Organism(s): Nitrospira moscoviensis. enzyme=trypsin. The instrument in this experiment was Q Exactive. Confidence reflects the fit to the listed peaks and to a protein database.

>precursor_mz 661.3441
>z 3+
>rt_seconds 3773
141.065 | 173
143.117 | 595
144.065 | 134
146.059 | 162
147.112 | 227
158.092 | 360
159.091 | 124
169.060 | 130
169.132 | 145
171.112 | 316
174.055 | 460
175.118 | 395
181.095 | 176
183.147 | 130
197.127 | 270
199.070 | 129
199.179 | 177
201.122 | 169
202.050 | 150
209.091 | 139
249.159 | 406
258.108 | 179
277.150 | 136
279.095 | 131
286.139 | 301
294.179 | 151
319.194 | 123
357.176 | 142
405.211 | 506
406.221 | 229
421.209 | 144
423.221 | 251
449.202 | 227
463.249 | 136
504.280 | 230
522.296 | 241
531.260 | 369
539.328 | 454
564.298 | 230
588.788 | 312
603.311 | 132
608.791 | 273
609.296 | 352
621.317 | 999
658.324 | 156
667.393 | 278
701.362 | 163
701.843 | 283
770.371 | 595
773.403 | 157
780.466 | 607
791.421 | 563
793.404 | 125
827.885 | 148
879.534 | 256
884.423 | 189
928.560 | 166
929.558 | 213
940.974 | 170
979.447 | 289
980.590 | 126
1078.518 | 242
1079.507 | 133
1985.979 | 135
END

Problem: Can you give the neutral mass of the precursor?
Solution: Mass (neutral) 1981.010 Da, computed as (m/z − 1.00728) × 3.

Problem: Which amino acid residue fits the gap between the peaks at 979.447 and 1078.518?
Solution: Subtraction gives 99.071, which matches the residue mass of valine (V) (99.068).

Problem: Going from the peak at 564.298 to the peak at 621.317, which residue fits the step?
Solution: With a residue mass of 57.021, glycine (G) matches the gap of 57.019.

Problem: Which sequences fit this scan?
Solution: AVDYVKDGMVIGLGTGSTAK (confident)

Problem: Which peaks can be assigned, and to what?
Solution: 621.32 is y7, 143.12 is a2, 791.42 is y9, 171.11 is b2, 286.14 is b3, 979.45 is b9, 1078.52 is b10, 564.30 is y6, 147.11 is y1, 449.20 is b4, 201.12 is y2-NH3, 421.21 is a4, 463.25 is y5, 603.31 is y7-H2O, 319.19 is y3

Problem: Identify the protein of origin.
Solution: Ribose-5-phosphate isomerase A (rpiA, A0A0K2G6W0), residues 18 to 37.

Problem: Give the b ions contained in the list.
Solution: b2, b3, b4, b9 and b10.

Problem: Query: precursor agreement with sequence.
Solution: We calculate m/z 661.3470, so the error is -4.3 ppm.